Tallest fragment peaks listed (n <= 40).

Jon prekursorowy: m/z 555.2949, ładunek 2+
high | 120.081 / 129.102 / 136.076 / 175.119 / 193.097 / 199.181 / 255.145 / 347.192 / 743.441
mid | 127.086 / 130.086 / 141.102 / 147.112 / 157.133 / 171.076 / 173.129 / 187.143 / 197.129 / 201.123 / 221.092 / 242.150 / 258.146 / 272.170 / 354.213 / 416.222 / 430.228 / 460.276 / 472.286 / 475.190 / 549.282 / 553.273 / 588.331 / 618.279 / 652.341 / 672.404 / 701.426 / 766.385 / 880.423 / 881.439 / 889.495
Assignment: GYSTIQIAEK (confident, 99%)
Modifications: none
Calculated mass: 1108.5764 Da
Precursor error: -1.1 ppm
Explained intensity: 50%
Bond coverage: 6 of 9
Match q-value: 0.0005
Precursor neutral mass: 1108.575 Da
Residues the ladder does not order: G1-Y2, S3-T4, A8-E9
Identified fragments:
  147.112 y1+
  347.192 y3+
  460.276 y4+
  588.331 y5+
  701.426 y6+
  889.495 y8+
  221.092 b2+
  129.102 y1-H2O+
  130.086 y1-NH3+
  258.146 y2-H2O+
  193.097 a2+
  242.150 internal IQ
  430.228 internal STIQ
  136.076 immonium Y

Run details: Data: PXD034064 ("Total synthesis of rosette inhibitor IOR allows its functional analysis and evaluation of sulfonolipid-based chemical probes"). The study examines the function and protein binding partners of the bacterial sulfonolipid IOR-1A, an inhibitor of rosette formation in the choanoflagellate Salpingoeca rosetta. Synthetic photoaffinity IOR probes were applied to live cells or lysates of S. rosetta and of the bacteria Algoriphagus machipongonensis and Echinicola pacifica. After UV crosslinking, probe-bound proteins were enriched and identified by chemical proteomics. Enzyme used for proteolysis: trypsin.